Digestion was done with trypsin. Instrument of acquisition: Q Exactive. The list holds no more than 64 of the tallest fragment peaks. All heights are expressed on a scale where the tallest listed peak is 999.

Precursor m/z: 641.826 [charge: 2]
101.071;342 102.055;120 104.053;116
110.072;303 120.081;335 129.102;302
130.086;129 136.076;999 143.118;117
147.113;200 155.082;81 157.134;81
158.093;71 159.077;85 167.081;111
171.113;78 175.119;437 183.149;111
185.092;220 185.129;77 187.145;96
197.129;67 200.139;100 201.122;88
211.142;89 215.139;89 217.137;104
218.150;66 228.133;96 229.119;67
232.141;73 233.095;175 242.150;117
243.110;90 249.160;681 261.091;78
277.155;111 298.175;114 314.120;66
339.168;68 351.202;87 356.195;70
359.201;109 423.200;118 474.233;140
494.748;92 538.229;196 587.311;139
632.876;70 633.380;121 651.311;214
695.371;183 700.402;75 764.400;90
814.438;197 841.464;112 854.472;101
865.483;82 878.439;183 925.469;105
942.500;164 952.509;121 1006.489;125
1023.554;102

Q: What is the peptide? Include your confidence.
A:
1. YIQNLLDM(+15.99)TR: confident, 99%

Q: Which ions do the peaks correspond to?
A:
- immonium Q, 101.071
- immonium M, 104.053
- immonium Y, 136.076
- y1-17, 158.093
- y1, 175.119
- a2, 249.160
- b2, 277.155
- int IQN, 356.195
- y3-64, 359.201
- y3, 423.200
- y4-64, 474.233
- y8-18(2+), 494.748
- y4, 538.229
- y5-64, 587.311
- y5, 651.311
- y6-64, 700.402
- y6, 764.400
- y7-64, 814.438
- y7, 878.439
- y8-64, 942.500
- y8, 1006.489
Likely also present: EMASGLSSAVGFK/2 at m/z 642.32, with y1 147.113, b2 261.091, y3 351.202, y7 695.371, y9 865.483, y10 952.509